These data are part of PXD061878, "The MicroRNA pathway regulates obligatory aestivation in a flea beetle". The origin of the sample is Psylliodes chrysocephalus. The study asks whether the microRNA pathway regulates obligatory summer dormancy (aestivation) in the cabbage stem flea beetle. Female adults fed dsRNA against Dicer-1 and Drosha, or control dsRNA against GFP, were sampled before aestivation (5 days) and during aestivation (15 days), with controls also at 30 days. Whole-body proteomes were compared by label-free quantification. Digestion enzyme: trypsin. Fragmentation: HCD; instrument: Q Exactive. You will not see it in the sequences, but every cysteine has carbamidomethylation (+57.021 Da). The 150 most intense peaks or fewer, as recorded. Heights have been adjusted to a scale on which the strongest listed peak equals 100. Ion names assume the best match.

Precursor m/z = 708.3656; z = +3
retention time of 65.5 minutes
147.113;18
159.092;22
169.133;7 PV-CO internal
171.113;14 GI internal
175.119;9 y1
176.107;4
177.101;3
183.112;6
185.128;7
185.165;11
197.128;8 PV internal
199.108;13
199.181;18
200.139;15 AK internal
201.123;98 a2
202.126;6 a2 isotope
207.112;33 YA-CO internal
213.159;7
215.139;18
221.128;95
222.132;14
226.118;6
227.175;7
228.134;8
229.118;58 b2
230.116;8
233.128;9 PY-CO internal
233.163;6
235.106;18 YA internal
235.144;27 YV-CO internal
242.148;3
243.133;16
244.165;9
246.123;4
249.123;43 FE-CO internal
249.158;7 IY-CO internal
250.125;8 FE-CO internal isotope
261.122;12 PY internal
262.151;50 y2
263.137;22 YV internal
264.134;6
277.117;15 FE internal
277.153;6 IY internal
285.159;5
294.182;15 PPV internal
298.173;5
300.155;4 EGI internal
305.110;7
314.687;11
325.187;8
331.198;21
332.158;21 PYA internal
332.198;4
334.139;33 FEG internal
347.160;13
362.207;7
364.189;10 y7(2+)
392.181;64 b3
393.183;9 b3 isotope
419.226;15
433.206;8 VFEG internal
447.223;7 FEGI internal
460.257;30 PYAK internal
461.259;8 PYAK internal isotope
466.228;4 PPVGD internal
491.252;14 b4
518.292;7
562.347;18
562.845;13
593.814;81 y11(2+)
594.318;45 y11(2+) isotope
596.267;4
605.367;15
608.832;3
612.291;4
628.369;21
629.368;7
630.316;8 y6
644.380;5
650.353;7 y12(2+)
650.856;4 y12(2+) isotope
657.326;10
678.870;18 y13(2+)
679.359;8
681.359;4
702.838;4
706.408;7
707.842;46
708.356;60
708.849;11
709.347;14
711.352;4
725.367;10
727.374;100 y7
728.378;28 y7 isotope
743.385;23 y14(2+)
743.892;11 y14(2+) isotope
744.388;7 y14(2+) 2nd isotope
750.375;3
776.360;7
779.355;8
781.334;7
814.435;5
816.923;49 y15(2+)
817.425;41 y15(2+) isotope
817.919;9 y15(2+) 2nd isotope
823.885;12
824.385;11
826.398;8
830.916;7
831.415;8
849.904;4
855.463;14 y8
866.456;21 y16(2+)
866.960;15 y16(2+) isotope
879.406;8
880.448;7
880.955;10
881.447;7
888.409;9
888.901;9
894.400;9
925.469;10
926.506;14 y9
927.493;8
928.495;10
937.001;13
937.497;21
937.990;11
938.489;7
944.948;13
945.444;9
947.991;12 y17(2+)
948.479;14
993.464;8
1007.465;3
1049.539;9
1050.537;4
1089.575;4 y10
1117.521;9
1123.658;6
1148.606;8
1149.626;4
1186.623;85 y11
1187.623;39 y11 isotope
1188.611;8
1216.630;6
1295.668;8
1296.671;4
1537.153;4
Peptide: DIYVFEGIPYAKPPVGDSR (prob. 99%)
Mods: none
Molecular formula: C99H147N23O29
Theoretical neutral mass: 2122.0735 Da
Explained intensity: 57%
Bond coverage: 14 of 18
Taxon: Psylliodes chrysocephalus
Precursor neutral mass: 2122.075 Da